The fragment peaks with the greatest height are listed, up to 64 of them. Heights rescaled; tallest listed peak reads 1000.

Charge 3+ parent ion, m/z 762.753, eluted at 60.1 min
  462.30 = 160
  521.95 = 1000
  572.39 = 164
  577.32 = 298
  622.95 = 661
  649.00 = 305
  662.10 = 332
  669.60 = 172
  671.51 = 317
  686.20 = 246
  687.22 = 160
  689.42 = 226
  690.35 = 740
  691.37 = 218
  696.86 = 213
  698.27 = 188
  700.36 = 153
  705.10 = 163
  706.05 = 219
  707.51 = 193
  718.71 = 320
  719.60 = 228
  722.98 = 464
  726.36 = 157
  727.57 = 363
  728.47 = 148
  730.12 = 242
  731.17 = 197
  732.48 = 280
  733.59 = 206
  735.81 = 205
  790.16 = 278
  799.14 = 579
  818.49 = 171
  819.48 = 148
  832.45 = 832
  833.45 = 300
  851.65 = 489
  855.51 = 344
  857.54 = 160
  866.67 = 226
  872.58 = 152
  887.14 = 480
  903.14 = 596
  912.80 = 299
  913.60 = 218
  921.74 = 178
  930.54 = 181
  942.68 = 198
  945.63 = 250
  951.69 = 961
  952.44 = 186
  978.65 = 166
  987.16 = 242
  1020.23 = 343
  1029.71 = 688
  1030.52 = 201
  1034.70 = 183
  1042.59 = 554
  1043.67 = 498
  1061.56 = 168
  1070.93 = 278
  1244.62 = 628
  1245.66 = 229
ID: TVLLQTEDKDTPIAALDTLTK - 0.99
PTMs: none | Theoretical neutral mass: 2285.2366 Da | Bond coverage: 10 of 20 | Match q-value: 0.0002 | Measured neutral mass: 2285.237 Da | Residues whose order the peaks leave open: T1-L3, T6-T11, T18-L19, T20-K21
Ions assigned:
462.30: y4
577.32: y5 +D
690.35: y6 +L
832.45: y8 +AA
945.63: y9 +I
1042.59: y10 +P
521.95: y10(2+)
866.67: y16(2+)
930.54: y17(2+) +Q
987.16: y18(2+) +L
1244.62: b11
622.95: b11(2+)
671.51: b12(2+) +P
799.14: b15(2+) +IAA
855.51: b16(2+) +L
1020.23: b19(2+) +DTL
1034.70: y19-18(2+)
1061.56: b20-18(2+)
572.39: b10(2+) or y11(2+)
691.37: y6 isotope
833.45: y8 isotope
1245.66: b11 isotope

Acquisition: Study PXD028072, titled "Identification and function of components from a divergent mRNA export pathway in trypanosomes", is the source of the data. Species: Trypanosoma cruzi Dm28c. Experimental condition: strain: Dm28c; genotype: wild type. For digestion, trypsin was used. Run on LTQ Orbitrap XL ETD. Low-resolution MS/MS; allow 0.5 m/z on fragment masses.